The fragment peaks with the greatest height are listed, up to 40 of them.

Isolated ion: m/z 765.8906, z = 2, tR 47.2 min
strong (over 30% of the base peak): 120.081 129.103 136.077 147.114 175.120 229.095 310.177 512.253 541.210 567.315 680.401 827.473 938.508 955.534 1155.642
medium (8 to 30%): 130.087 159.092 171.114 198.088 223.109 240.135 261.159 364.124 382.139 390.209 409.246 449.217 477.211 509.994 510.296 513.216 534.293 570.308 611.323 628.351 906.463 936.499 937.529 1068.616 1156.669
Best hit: GGNM(ox)SIQFLGTVYK
Probability correct: 0.99
Other candidates: none in contention
Explained intensity: 75%
Species: Homo sapiens
Neutral mass: 1529.767 Da
Residues whose order the peaks leave open: G1-N3
Ions assigned:
  120.081 immonium F
  129.103 y1-18
  130.087 y1-17
  136.077 immonium Y
  147.114 y1
  171.114 int(LG)
  229.095 b3
  261.159 int(FL)
  310.177 y2
  409.246 y3
  510.296 y4
  512.253 b6-64
  567.315 y5
  680.401 y6
  827.473 y7
  937.529 y8-18
  938.508 y8-17
  955.534 y8
  1068.616 y9
  1155.642 y10

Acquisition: The sample was sourced from Homo sapiens. MS/MS fragmentation: HCD.